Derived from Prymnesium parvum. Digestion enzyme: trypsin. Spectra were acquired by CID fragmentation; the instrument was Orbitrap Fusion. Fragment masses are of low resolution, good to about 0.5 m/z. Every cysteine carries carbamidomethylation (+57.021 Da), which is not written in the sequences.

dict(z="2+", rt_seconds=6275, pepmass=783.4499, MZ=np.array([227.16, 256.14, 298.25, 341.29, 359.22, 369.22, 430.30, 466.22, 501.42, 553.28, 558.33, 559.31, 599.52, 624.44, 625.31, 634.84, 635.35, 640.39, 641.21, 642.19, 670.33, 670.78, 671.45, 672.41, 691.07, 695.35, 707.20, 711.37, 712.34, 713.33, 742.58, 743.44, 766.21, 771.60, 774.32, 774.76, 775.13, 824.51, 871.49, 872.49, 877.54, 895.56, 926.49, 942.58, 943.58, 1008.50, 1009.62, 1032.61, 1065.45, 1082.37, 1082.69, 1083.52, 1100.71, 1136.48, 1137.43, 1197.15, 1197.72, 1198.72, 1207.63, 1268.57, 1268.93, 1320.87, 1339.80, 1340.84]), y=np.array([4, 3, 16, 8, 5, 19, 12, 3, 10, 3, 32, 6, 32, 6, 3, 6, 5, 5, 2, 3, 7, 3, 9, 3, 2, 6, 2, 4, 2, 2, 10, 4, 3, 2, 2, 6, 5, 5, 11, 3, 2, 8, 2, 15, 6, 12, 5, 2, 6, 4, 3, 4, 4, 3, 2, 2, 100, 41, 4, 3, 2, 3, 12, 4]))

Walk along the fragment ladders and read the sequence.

Precursor at m/z 783.4499 and 2+, hence neutral mass 1564.885 Da.

The y-ion series, read from the C-terminus, with a start of 19.018 (water plus a proton):
y 359.22: +340.20 = a gap that this step does not resolve
y 430.30: +71.08 = A
y 501.42: +71.12 = A
y 558.33: +56.91 = G
y 671.45: +113.12 = L/I
y 742.58: +71.13 = A
y 871.49: +128.91 = E
y 942.58: +71.09 = A
y 1100.71: +158.13 = a gap (could be A + S, or G + T, in either order)
y 1197.72: +97.01 = P
y 1339.80: +142.08 = possibly A + A
How far from the last y ion to MH+? 226.09 = a gap (could be E + P, or L/I + L/I, in either order)

b series, reading in from the N-terminus, initial value a proton (1.007):
b2 227.16: +226.15 = a gap (could be E + P, or L/I + L/I, in either order)
b3 298.25: +71.09 = A
b4 369.22: +70.97 = A
b5 466.22: +97.00 = P
b6 553.28: +87.06 = S
b7 624.44: +71.16 = A
b8 695.35: +70.91 = A
b9 824.51: +129.16 = E
b10 895.56: +71.05 = A
b11 1008.50: +112.94 = L/I
b 1207.63: +199.13 = a gap (could be A + K/Q, in either order)
b 1320.87: +113.24 = L/I
Delta (MH+ - H2O - last b): 227.01 = a gap (could be A + R, or K/Q + V, or L/I + N, in either order)

These singly charged ions give only part of the sequence: {226.15}AAPSAAEALGAAL{227.01}. Read L as L or I.

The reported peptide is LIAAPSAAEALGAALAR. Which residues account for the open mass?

226.15 Da is LI, whose residues add up to 226.168.
227.01 Da is AR, whose residues add up to 227.138.
The whole peptide comes to 1564.894 Da, against 1564.885 measured.

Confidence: firm
Peak identities: 1197.72 y13; 1198.72 y13 isotope; 558.33 y6; 599.52 y13^2+; 369.22 b4; 298.25 b3; 942.58 y10; 430.30 y4; 1339.80 y15; 1008.50 b11; 871.49 y9; 742.58 y8; 501.42 y5; 671.45 y7; 895.56 b10; 624.44 b7; 634.84 y14^2+; 943.58 y10 isotope; 695.35 b8; 559.31 y6 isotope; 359.22 y3; 1009.62 b11 isotope; 824.51 b9; 1340.84 y15 isotope; 227.16 b2; 743.44 y8 isotope; 1207.63 b14; 1100.71 y12; 672.41 y7 isotope; 1320.87 b15; 466.22 b5; 553.28 b6; 1082.69 y12-H2O; 625.31 b7 isotope; 872.49 y9 isotope; 877.54 b10-H2O